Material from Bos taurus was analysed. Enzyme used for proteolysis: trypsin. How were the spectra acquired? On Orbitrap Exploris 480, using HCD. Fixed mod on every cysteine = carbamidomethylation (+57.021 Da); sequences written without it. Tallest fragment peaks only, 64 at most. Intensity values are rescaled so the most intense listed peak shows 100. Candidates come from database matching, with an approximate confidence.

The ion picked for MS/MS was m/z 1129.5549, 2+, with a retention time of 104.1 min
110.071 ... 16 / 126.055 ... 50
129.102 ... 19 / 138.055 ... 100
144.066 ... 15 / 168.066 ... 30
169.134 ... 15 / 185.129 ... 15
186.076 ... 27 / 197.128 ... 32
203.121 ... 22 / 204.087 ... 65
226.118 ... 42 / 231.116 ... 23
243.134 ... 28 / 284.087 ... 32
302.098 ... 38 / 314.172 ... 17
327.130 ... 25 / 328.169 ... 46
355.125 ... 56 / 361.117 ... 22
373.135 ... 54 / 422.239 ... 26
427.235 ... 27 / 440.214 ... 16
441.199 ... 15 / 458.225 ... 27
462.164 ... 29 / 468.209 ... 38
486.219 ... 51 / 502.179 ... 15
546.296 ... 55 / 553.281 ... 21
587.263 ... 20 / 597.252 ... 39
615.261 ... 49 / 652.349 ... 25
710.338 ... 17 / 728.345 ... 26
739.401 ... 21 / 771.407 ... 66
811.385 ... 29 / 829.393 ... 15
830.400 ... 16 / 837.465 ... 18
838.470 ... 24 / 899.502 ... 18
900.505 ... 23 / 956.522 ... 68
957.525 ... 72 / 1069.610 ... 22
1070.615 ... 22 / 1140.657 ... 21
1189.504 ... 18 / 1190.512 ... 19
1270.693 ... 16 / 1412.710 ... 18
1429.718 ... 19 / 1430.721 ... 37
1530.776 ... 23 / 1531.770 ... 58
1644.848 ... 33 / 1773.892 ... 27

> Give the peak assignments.
546.296: y5+, 771.407: y7+ +PQ, 899.502: y8+ +K, 956.522: y9+ +G, 1069.610: y10+ +I, 1429.718: y13+ +CEA, 1530.776: y14+ +T, 302.098: b3+ +EGD, 373.135: b4+ +A, 486.219: b5+ +L, 615.261: b6+ +E, 728.345: b7+ +L, 829.393: b8+ +T, 1189.504: b11+ +CEA, 284.087: b3-H2O+, 355.125: b4-H2O+, 468.209: b5-H2O+, 597.252: b6-H2O+, 710.338: b7-H2O+, 811.385: b8-H2O+, 458.225: a5+, 587.263: a6+, 314.172: int. ALE, 328.169: int. PVM, 361.117: int. CEA, 422.239: int. PQPV, 427.235: int. PVMV, 462.164: int. TCEA, 553.281: int. PQPVM, 652.349: int. PQPVMV, 830.400: b8+ M+1, 957.525: y9+ M+1, 1070.615: y10+ M+1, 1190.512: b11+ M+1

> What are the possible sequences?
{"EGDALELTCEAIGKPQPVMVT": "99%"}

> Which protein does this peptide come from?
Cell adhesion molecule 1 (CADM1, A0AAA9SW30), residues 262 to 282.

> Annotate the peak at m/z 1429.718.
The peak at m/z 1429.718 is y13+: the last 13 residues (CEAIGKPQPVMVT), charge 1+.

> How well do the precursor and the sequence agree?
Against the calculated m/z of 1129.5558, the error is -0.8 ppm.